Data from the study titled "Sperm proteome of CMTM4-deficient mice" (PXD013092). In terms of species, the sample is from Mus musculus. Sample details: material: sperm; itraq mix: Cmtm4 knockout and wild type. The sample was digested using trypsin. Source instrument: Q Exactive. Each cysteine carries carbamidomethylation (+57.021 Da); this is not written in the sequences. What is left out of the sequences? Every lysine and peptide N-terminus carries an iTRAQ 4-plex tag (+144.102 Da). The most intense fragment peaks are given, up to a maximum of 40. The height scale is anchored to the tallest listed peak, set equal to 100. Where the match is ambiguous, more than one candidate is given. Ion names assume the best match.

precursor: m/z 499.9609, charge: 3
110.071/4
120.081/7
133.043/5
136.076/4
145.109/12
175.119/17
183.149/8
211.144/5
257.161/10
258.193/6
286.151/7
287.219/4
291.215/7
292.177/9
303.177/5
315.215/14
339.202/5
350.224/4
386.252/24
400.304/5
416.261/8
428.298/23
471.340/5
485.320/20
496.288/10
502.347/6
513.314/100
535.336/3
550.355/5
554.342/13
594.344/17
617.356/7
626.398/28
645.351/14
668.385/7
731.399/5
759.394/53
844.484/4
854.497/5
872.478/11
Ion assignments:
175.119 y1
303.177 y2
416.261 y3
513.314 y4
257.161 y4++
626.398 y5
315.215 b2
428.298 b3
485.320 b4
645.351 b5
759.394 b6
872.478 b7
286.151 y2-NH3
496.288 y4-NH3
287.219 a2
400.304 a3
617.356 a5
731.399 a6
844.484 a7
183.149 internal-IP-CO
211.144 internal-IP
339.202 internal-PLQ
133.043 imm. C(cam)
145.109 intact tag
Proposed sequence: GLLGCNIIPLQR
Chance of being right: 99%
PTMs: only the fixed ones | Explained intensity: 75% | Backbone bonds with an ion: 10 of 11 | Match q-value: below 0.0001